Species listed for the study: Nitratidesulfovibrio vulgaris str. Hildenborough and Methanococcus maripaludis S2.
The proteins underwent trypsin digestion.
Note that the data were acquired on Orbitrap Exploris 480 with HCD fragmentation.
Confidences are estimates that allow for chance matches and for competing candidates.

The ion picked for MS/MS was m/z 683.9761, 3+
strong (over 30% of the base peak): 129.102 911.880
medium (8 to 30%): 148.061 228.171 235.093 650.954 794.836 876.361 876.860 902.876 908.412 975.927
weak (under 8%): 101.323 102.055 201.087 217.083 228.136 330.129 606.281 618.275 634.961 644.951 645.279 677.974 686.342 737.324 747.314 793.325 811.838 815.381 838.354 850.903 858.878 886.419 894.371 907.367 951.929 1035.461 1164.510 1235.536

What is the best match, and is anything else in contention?
VKAEEEEAEKNKGEEDSE - secure, 99%

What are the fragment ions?
imm(E) 102.06, y1 148.06, internal-AE 201.09, y2-H2O 217.08, b2 228.17, y2 235.09, internal-AEE 330.13, y11²⁺ 618.28, y17³⁺ 650.95, precursor-H2O³⁺ 677.97, b6 686.34, y13²⁺ 747.31, y7 793.33, y14²⁺ 811.84, b7 815.38, b15²⁺ 850.90, y15²⁺ 876.36, y15²⁺ 13C 876.86, b8 886.42, y16-H2O²⁺ 902.88, y8 907.37, b16²⁺ 908.41, y16²⁺ 911.88, b17²⁺ 951.93, y17²⁺ 975.93, y9 1035.46, y10 1164.51, y11 1235.54